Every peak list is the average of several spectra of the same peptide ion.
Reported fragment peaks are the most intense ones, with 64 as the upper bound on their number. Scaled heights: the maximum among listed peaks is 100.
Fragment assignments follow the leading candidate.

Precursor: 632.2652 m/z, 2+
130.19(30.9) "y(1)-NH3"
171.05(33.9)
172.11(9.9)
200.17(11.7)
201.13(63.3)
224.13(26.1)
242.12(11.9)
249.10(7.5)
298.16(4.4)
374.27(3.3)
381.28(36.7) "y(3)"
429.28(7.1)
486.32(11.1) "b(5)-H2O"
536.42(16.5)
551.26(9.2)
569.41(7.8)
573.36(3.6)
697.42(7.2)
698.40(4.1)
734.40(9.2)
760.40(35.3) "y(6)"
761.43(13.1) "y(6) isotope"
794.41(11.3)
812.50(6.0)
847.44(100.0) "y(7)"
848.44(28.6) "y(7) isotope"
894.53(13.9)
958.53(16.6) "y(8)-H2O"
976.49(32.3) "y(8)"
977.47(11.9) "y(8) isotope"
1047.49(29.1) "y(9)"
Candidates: {"ESAESTMM(ox)AYK": 0.50, "ESAESTM(ox)MAYK": 0.50}

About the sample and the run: The sample under study is from Zea mays. Ions fragmented via HCD. Fragments were measured at unit resolution, so match them within 0.5 m/z.